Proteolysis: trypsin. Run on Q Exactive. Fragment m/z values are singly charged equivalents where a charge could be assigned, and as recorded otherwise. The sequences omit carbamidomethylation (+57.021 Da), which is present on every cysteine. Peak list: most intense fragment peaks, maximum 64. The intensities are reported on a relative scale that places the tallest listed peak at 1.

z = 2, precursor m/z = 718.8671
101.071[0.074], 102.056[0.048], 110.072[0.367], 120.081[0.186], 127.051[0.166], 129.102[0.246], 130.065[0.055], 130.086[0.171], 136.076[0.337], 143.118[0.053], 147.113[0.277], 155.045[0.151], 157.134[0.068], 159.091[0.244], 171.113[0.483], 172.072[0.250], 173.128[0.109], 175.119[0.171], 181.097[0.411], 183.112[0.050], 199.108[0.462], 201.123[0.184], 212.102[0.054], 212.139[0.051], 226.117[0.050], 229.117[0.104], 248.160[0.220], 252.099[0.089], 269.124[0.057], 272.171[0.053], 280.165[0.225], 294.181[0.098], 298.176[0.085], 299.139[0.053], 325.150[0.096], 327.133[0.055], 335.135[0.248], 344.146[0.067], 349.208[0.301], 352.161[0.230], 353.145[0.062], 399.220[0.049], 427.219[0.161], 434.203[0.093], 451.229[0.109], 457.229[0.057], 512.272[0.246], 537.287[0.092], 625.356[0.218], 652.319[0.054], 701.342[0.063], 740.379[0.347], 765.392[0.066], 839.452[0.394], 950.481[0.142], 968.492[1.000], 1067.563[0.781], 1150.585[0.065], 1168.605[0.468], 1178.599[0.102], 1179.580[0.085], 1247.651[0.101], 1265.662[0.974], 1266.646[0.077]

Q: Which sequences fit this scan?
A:
* GNPTVEVDLYTTK | near certain, 99%

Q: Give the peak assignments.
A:
Imm-E 102.056
y1-H2O 129.102
y1-NH3 130.086
Imm-Y 136.076
y1 147.113
b2-NH3 155.045
int PT-CO 171.113
b2 172.072
int TV-CO 173.128
int PT-H2O 181.097
int TV-H2O 183.112
int PT 199.108
int TV 201.123
int NP 212.102
int VE 229.117
y2 248.160
b3-NH3 252.099
b3 269.124
int PTV-H2O 280.165
int PTV 298.176
int EVD 344.146
y3 349.208
b4-H2O 352.161
b4-NH3 353.145
int PTVE 427.219
b5-H2O 451.229
int EVDL 457.229
y4 512.272
y5 625.356
y6 740.379
y7 839.452
y8-H2O 950.481
y8 968.492
y9 1067.563
y10 1168.605
y11-H2O 1247.651
y11 1265.662

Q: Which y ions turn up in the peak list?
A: y1, y2, y3, y4, y5, y6, y7, y8, y9, y10 and y11.

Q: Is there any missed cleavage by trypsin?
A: None.

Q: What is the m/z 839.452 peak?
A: m/z 839.452 = y7; the last 7 residues (VDLYTTK), charge 1+.